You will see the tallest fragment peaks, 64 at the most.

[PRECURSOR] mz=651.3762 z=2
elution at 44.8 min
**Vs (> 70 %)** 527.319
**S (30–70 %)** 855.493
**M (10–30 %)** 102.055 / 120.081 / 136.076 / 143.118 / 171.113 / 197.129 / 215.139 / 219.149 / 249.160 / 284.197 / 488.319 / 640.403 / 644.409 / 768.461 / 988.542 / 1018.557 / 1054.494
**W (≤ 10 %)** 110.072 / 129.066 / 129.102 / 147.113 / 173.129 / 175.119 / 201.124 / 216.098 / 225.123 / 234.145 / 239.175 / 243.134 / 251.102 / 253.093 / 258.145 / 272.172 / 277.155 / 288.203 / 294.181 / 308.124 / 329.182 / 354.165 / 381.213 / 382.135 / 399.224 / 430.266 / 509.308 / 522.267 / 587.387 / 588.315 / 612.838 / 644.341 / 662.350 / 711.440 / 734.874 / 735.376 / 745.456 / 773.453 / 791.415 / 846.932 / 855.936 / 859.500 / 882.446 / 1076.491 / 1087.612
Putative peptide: GLIYSGALPPVSK - very high, 99%
PTMs: none | Chemical formula: C61H100N14O17 | Mass error: -1.0 ppm | Share of listed intensity explained: 58% | Backbone bonds with an ion: 10 of 12 | Protein match: Pyruvate kinase 2 (pyk2, P73534) | Species: Synechocystis sp. | Neutral mass: 1300.738 Da | Order taken from the database: G1-L2, P10-V11
Fragment annotation:
| m/z | ion |
|---|---|
| 147.113 | y1 |
| 234.145 | y2 |
| 430.266 | y4 |
| 527.319 | y5 |
| 640.403 | y6 |
| 711.440 | y7 |
| 768.461 | y8 |
| 855.493 | y9 |
| 1018.557 | y10 |
| 171.113 | b2 |
| 284.197 | b3 |
| 662.350 | b7 |
| 129.102 | y1-H2O |
| 509.308 | y5-H2O |
| 644.341 | b7-H2O |
| 143.118 | a2 |
| 129.066 | internal GA |
| 197.129 | internal PV |
| 216.098 | internal SGA |
| 249.160 | internal IY-CO |
| 251.102 | internal YS |
| 277.155 | internal IY |
| 294.181 | internal PPV |
| 308.124 | internal YSG |
| 329.182 | internal SGAL |
| 381.213 | internal PPVS |
| 136.076 | Y immonium |

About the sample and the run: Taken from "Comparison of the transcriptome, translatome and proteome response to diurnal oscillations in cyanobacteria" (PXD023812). This sample is of Synechocystis sp. PCC 6803 substr. GT-I origin. Digestion was done with trypsin. Instrument: Q Exactive HF (fragmentation by HCD).